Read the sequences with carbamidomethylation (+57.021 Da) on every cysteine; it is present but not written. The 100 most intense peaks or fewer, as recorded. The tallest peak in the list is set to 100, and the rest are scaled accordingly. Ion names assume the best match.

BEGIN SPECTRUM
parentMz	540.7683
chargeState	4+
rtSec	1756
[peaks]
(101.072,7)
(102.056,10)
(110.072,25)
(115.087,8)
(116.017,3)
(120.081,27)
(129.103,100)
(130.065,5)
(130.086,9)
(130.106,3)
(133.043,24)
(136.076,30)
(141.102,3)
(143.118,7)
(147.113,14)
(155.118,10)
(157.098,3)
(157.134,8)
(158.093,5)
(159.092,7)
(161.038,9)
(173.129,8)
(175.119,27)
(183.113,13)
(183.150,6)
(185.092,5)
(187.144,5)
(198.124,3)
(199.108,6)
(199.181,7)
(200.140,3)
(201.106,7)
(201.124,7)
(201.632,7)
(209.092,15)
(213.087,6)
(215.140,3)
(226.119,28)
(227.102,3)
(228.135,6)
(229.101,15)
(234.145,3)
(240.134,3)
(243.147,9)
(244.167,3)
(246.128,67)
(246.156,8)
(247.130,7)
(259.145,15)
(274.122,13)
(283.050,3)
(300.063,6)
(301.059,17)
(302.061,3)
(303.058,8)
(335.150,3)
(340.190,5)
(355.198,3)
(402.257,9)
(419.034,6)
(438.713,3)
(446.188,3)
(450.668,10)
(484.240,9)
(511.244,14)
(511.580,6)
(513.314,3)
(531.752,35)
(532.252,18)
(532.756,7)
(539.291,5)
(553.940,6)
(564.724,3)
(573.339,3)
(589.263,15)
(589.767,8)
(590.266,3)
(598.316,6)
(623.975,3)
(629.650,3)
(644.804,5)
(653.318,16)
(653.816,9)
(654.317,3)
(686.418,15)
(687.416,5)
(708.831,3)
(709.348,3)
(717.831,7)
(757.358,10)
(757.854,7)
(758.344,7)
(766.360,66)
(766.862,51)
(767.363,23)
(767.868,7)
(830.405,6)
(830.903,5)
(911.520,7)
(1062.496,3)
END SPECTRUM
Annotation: y1 = 175.119 | y2 = 246.156 | y3 = 402.257 | y3 2+ = 201.632 | y4 2+ = 259.145 | y7 2+ = 438.713 | y8 = 1062.496 | y8 2+ = 531.752 | y9 2+ = 589.263 | y10 2+ = 653.318 | y11 2+ = 717.831 | y12 2+ = 766.360 | y12 3+ = 511.244 | y13 2+ = 830.405 | y13 3+ = 553.940 | y15 3+ = 629.650 | b2 = 274.122 | y1-NH3 = 158.093 | y6-H2O = 757.358 | y6-NH3 = 758.344 | y10-NH3 2+ = 644.804 | y11-H2O 2+ = 708.831 | a1 = 133.043 | a2 = 246.128 | internal KPE = 355.198 | immonium E = 102.056 | immonium W = 159.092 | a2 13C = 247.130 | y12 3+ 13C = 511.580 | y8 2+ 13C = 532.252 | y8 2+ 13C2 = 532.756 | y9 2+ 13C = 589.767 | y9 2+ 13C2 = 590.266 | y10 2+ 13C = 653.816 | y10 2+ 13C2 = 654.317 | y12 2+ 13C = 766.862 | y12 2+ 13C2 = 767.363 | y12 2+ 13C3 = 767.868 | y13 2+ 13C = 830.903
Ranked matches: {"CLLNKPEKDWTEEDRAR": 0.99}
Modifications: only the fixed ones
Calculated mass: 2159.0430 Da
Explained intensity: 49%
Protein match: MICAL-like protein 1 (MICALL1, Q8N3F8)
Position in protein: 764-780
Species: Homo sapiens
Measured neutral mass: 2159.044 Da
Order not fixed by the main ion series: C1-L2, L3-N4, T11-E13

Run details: The sample comes from Homo sapiens. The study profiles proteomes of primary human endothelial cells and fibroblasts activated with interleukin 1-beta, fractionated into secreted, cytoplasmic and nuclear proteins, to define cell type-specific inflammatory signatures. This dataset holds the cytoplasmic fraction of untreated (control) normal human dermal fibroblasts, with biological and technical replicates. Recorded for this sample: material: primary fibroblasts; treatment: untreated control; extract: cytoplasmic fraction; method: LC-MS/MS data-dependent, Q Exactive, label-free. Proteins were cut into peptides with trypsin. MS/MS fragmentation: HCD.